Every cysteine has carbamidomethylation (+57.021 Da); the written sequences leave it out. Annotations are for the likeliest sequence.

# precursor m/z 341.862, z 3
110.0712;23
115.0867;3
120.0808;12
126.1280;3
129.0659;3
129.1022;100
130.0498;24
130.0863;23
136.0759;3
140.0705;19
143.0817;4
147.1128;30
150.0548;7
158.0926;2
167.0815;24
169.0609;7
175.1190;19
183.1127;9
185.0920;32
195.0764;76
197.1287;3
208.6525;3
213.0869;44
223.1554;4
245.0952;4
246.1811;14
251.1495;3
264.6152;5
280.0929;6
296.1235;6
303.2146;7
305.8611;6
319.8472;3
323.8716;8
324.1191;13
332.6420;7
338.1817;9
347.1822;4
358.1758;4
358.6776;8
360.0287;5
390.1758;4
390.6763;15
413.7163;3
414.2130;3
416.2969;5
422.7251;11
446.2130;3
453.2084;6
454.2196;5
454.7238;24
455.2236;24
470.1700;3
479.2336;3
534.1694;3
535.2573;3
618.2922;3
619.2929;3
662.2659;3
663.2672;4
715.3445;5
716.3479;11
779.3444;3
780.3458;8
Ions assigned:
m/z 110.07: imm. H
m/z 158.09: y1-NH3
m/z 175.12: y1
m/z 208.65: y3^2+
m/z 223.16: a2
m/z 251.15: b2
m/z 303.21: y2
m/z 347.18: b3-H2O
m/z 416.30: y3
m/z 479.23: b4
Proposed sequence: HINNELKR
Certainty: 55%
Other possibilities: other (45%)

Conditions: The biological source of the sample is Homo sapiens. Sample details: material: purified recombinant MRN complex with ATM and DNA; strain: Expi293F (expression host); treatment: BS3 crosslinking with 80 bp dsDNA, ATP and ATM; extract: in-gel trypsin digest. The sample was digested using trypsin. The spectra were recorded on Orbitrap Exploris 480. These are deconvoluted peaks, so an ion of higher charge, the precursor included, can appear at its 1+ m/z.